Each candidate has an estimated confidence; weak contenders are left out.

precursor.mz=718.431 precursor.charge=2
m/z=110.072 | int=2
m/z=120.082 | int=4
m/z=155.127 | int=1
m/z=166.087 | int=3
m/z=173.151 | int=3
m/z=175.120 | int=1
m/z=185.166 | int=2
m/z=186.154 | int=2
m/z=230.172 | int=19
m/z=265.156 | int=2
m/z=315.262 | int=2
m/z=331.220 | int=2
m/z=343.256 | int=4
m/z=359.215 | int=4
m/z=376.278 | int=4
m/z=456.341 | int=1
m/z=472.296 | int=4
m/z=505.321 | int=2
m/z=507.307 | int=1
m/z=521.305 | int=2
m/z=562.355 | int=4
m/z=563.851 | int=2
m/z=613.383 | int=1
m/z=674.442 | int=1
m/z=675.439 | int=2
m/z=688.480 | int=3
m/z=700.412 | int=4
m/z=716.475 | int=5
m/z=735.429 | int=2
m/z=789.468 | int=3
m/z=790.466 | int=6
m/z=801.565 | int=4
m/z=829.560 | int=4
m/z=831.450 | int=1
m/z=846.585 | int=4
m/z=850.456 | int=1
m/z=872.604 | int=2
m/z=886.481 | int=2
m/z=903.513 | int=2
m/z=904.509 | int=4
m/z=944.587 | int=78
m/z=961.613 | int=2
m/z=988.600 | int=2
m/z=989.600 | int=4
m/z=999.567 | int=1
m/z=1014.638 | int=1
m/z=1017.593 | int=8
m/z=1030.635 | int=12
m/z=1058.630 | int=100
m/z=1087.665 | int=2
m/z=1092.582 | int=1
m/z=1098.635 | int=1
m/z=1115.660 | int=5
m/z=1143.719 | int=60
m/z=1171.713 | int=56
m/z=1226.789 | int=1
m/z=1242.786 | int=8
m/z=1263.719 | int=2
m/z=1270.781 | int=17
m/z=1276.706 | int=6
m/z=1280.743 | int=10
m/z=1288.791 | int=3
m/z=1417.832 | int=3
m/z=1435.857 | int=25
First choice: (tmt)-EK(tmt)LDNLVF
Confidence: 0.99
Modifications: a TMT 6/10/11-plex tag on the N-terminus and a TMT 6/10/11-plex tag on K2
Monoisotopic mass: 1434.8488 Da
Share of listed intensity explained: 77%
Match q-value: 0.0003
Protein match: Pyruvate dehydrogenase E1 component (pdhA, Q59097)
Position in protein: 255-262
Species: Cupriavidus necator
Interpreted peaks: 120.08: immonium F, 166.09: y1, 230.17: cleaved tag, 265.16: y2, 331.22: a1, 359.22: b1, 521.31: b5-NH3(2+), 688.48: a2, 716.48: b2, 801.57: a3, 829.56: b3, 944.59: b4, 1030.64: a5, 1058.63: b5, 1143.72: a6, 1171.71: b6, 1242.79: a7, 1270.78: b7, 1435.86: precursor

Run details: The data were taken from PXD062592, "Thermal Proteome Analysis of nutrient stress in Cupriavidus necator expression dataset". This sample is of Cupriavidus necator H16 origin. Sample details: strain: H16; material: cells. For digestion, trypsin was used. The instrument used was Q Exactive. The software merged each recognised isotope cluster into one peak at charge 1.